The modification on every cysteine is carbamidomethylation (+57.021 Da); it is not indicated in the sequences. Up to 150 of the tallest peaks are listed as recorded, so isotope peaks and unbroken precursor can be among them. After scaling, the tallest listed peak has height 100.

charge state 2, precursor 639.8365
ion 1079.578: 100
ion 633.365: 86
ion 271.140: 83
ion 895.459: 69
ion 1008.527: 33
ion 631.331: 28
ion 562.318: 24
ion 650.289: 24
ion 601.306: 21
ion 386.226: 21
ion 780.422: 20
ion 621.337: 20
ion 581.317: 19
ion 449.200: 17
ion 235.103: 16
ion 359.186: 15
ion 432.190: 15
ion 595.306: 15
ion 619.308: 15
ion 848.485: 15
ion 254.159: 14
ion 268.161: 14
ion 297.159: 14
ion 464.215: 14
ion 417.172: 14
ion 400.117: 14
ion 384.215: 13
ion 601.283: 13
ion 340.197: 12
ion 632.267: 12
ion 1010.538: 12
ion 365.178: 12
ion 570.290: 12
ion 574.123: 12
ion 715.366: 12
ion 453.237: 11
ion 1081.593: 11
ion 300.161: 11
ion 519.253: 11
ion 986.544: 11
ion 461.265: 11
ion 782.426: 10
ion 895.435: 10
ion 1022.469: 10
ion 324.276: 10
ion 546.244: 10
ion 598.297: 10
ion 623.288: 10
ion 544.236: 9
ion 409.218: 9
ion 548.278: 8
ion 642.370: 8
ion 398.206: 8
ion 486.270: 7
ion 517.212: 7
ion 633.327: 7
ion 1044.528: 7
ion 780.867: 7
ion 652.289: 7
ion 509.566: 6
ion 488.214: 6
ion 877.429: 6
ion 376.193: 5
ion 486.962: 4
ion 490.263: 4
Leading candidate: AQALDFATQSVK
Reliability: high
Other contenders: none in contention
Chemical formula: C56H91N15O19 | Monoisotopic mass: 1277.6616 Da | Mass error: -2.4 ppm | Matched intensity: 43% | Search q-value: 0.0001 | Protein: HemY domain membrane protein (CCNA_00073, A0A0H3C3P8) | Protein positions: 249-260 | Taxon: Caulobacter vibrioides | Measured neutral mass: 1277.658 Da
Assignments: 461.265 (y4) | 562.318 (y5) | 633.365 (y6) | 780.422 (y7) | 895.459 (y8) | 1008.527 (y9) | 1079.578 (y10) | 271.140 (b3) | 877.429 (y8-H2O) | 595.306 (y11-H2O++) | 631.331 (prec-NH3++)

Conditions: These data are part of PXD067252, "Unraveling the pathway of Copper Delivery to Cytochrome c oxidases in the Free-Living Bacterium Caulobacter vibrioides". The sample comes from Caulobacter vibrioides NA1000. The peptides come from proteins digested with trypsin. Spectra were acquired on timsTOF Pro.